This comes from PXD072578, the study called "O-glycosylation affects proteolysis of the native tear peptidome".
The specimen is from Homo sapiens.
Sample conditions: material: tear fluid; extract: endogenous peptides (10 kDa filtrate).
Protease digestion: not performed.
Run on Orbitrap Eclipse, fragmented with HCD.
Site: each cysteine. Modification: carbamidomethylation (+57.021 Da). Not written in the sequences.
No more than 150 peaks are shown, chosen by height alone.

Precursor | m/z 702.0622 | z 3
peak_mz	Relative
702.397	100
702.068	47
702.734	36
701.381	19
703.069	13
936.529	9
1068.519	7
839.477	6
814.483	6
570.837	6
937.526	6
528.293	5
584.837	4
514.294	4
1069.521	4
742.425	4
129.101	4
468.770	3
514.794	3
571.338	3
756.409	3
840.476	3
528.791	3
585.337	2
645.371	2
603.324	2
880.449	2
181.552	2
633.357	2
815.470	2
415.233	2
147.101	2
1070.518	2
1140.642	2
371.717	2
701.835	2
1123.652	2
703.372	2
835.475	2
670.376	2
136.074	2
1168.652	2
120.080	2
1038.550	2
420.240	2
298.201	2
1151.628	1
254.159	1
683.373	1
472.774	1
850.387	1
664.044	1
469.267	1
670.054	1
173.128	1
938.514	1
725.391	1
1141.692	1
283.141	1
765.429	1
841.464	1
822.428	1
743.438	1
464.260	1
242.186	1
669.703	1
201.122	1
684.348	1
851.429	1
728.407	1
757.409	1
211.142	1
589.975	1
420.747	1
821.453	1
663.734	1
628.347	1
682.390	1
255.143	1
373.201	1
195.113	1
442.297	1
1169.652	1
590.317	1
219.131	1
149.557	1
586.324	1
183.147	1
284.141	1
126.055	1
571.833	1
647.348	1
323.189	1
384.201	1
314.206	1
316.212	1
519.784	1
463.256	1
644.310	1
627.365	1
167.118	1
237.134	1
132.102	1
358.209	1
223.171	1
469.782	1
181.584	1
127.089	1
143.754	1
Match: SRRPYLPGQLPPPPLYRP
Est. probability: 90%
Monoisotopic mass: 2103.1742 Da
Error: -4.5 ppm
Intensity explained: 67%
Bonds covered: 7 of 17
Source protein: Opiorphin prepropeptide (OPRPN, Q99935)
Protein positions: 25-42
Organism: Homo sapiens
Annotation:
mz,ion
136.074,immonium Y
254.159,y2-H2O
255.143,y2-NH3
283.141,PGQ internal
323.189,y5++
371.717,y6++
420.240,y7++
464.260,b8++
468.770,y8++
469.267,y8++ iso1
519.784,b9-NH3++
528.293,b9++
528.791,b9++ iso1
584.837,b10++
585.337,b10++ iso1
627.365,PPLYR internal
628.347,y5-NH3
633.357,b11++
645.371,y5
702.068,prec+++
702.397,prec+++ iso1
702.734,prec+++ iso2
703.069,prec+++ iso3
725.391,y6-NH3
742.425,y6
756.409,b6-NH3
757.409,b6-NH3 iso1
835.475,b15++
839.477,y7
840.476,y7 iso1
936.529,y8
937.526,y8 iso1
1038.550,b9-NH3
1151.628,b10-NH3
1168.652,b10
1169.652,b10 iso1